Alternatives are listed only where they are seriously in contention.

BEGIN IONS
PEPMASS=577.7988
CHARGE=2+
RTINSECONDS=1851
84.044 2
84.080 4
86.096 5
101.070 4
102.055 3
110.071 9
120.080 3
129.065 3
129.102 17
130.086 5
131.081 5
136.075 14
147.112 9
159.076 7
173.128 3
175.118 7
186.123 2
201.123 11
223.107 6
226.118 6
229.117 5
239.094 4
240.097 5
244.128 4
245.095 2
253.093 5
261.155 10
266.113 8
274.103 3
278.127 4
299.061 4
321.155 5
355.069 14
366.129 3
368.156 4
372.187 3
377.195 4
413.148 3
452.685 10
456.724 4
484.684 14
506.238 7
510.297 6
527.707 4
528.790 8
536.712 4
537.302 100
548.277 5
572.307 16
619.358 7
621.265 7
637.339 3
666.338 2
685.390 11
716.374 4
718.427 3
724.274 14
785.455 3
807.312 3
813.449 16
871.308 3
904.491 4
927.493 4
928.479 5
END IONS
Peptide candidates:
1. YSDAVAAAMKK [fairly confident]
Formula: C50H83N13O16S
Theoretical neutral mass: 1153.5801 Da
Share of listed intensity explained: 15%
Cleavages seen: 5 of 10
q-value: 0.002
Measured neutral mass: 1153.583 Da
Annotation: 147.11 y1, 619.36 y6, 718.43 y7, 904.49 y9, 366.13 b3, 129.10 y1-H2O, 130.09 y1-NH3, 223.11 a2, 84.08 imm(K-NH3), 136.08 imm(Y)

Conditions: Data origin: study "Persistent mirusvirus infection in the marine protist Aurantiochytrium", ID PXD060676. The study asks whether two mirusvirus-like genomic elements in the marine protist Aurantiochytrium limacinum, an episome (AurliV-1) and a chromosomal integrant (AurliV-2), are expressed and produce virions. Proteomes of cells grown in standard medium and under starvation were compared by label-free DDA and DIA LC-MS/MS to detect and quantify viral proteins. Sample conditions: organism: Aurantiochytrium limacinum; strain: ATCC MYA-1381. Digestion enzyme: trypsin. Setup: Orbitrap Fusion Lumos, HCD.